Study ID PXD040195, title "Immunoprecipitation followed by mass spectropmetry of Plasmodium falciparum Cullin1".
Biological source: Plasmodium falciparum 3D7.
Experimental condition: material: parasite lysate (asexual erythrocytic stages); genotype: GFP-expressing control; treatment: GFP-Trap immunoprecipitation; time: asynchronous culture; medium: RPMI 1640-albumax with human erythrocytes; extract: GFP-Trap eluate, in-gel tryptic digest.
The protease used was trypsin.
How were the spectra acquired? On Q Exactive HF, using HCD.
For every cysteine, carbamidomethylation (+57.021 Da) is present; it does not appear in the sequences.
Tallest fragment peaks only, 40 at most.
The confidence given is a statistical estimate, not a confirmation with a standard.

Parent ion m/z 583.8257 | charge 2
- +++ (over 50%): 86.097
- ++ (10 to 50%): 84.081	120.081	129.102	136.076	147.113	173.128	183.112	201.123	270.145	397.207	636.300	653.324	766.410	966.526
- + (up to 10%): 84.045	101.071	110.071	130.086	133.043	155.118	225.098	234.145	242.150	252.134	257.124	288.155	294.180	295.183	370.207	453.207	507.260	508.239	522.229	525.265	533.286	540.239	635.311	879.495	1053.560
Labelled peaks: 147.113 -> y1 +K, 234.145 -> y2 +S, 397.207 -> y3 +Y, 525.265 -> y4 +Q, 653.324 -> y5 +Q, 766.410 -> y6 +I, 879.495 -> y7 +L, 966.526 -> y8 +S, 1053.560 -> y9 +S, 201.123 -> b2 +LS, 288.155 -> b3 +S, 129.102 -> y1-H2O, 130.086 -> y1-NH3, 507.260 -> y4-H2O, 508.239 -> y4-NH3, 635.311 -> y5-H2O, 636.300 -> y5-NH3, 183.112 -> b2-H2O, 270.145 -> b3-H2O, 173.128 -> a2, 242.150 -> internal IQ, 257.124 -> internal QQ, 370.207 -> internal IQQ, 84.045 -> Q-NH3 immonium, 84.081 -> K-NH3 immonium, 86.097 -> L/I immonium, 101.071 -> Q immonium, 136.076 -> Y immonium
Peptide matches: {"LSSLIQQYSK": "high"}
Modified residues: none
Molecular formula: C52H87N13O17
Calculated monoisotopic mass: 1165.6343 Da
Share of listed intensity explained: 83%
Source protein: 60S acidic ribosomal protein P0 (PF3D7_1130200, Q8II61)
Stretches of unproven order: none